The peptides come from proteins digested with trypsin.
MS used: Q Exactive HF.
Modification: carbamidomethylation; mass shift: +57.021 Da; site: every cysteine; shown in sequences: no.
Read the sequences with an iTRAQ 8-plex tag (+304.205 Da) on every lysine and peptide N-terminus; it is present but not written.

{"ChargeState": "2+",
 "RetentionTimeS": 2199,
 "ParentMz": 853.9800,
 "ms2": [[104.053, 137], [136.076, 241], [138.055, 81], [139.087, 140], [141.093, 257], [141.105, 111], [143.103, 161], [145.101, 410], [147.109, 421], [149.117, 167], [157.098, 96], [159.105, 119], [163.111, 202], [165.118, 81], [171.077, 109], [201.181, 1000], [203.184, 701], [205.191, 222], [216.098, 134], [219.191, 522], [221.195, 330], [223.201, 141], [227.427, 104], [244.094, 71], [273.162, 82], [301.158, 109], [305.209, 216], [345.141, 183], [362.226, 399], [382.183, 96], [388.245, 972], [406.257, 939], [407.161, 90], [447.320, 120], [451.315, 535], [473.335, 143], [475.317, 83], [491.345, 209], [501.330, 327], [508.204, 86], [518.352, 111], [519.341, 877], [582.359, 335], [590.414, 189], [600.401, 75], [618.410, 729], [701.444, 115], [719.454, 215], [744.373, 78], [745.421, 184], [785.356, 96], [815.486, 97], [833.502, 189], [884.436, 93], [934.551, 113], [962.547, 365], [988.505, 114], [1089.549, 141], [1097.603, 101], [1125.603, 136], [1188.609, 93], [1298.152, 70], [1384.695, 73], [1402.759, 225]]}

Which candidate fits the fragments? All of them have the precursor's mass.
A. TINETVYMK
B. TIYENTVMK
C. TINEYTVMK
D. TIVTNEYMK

TIVTNEYMK, option D. b and y ions matched to peaks: 8 for A, 6 for B, 6 for C and 13 for D.

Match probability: 99%
Ions assigned: 104.05 is M immonium | 136.08 is Y immonium | 216.10 is int TN | 305.21 is intact tag | 345.14 is int TNE | 406.26 is b1+ | 451.32 is y1+ | 491.35 is a2+ | 501.33 is b2-H2O+ | 508.20 is int TNEY | 519.34 is b2+ | 582.36 is y2+ | 590.41 is a3+ | 600.40 is b3-H2O+ | 618.41 is b3+ | 701.44 is b4-H2O+ | 719.45 is b4+ | 745.42 is y3+ | 815.49 is b5-H2O+ | 833.50 is b5+ | 934.55 is a6+ | 962.55 is b6+ | 988.51 is y5+ | 1089.55 is y6+ | 1097.60 is a7+ | 1125.60 is b7+ | 1188.61 is y7+